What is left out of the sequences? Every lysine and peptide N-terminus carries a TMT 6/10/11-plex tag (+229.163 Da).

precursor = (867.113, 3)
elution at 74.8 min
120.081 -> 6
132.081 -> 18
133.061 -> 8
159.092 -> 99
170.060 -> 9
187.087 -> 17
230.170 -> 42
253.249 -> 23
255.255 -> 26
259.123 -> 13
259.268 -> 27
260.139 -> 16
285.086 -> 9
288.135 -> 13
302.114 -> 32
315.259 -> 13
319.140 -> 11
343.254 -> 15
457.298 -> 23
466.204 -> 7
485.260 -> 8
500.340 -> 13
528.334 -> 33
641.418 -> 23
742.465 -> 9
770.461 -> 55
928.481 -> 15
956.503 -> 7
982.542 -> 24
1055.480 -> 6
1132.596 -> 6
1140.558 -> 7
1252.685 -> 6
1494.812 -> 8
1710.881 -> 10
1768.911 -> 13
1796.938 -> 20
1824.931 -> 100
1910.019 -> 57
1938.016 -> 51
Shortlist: {"LNALEPDNRIESEGGLIETWN": "secure, 99%"}
PTMs: only the fixed ones
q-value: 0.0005
Residues whose order the peaks leave open: P6-D7, N8-R9, I10-E11, S12-E13, I17-T19
Interpreted peaks:
120.081 -> 6 unknown
132.081 -> 18 unknown
133.061 -> 8 y1
159.092 -> 99 immonium W
170.060 -> 9 unknown
187.087 -> 17 unknown
230.170 -> 42 cleaved tag
253.249 -> 23 unknown
255.255 -> 26 unknown
259.123 -> 13 unknown
259.268 -> 27 unknown
260.139 -> 16 internal TW-CO
285.086 -> 9 unknown
288.135 -> 13 internal TW
302.114 -> 32 y2-NH3
315.259 -> 13 a1
319.140 -> 11 y2
343.254 -> 15 b1
457.298 -> 23 b2
466.204 -> 7 unknown
485.260 -> 8 unknown
500.340 -> 13 a3
528.334 -> 33 b3
641.418 -> 23 b4
742.465 -> 9 a5
770.461 -> 55 b5
928.481 -> 15 unknown
956.503 -> 7 unknown
982.542 -> 24 b7
1055.480 -> 6 unknown
1132.596 -> 6 unknown
1140.558 -> 7 unknown
1252.685 -> 6 b9
1494.812 -> 8 b11
1710.881 -> 10 b13
1768.911 -> 13 unknown
1796.938 -> 20 a15
1824.931 -> 100 b15
1910.019 -> 57 a16
1938.016 -> 51 b16

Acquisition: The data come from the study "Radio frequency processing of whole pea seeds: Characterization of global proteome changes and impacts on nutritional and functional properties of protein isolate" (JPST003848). The sample was prepared from Lathyrus oleraceus subsp. oleraceus. The sample: material: seed protein isolate. For digestion, trypsin was used. Data acquired on Q Exactive.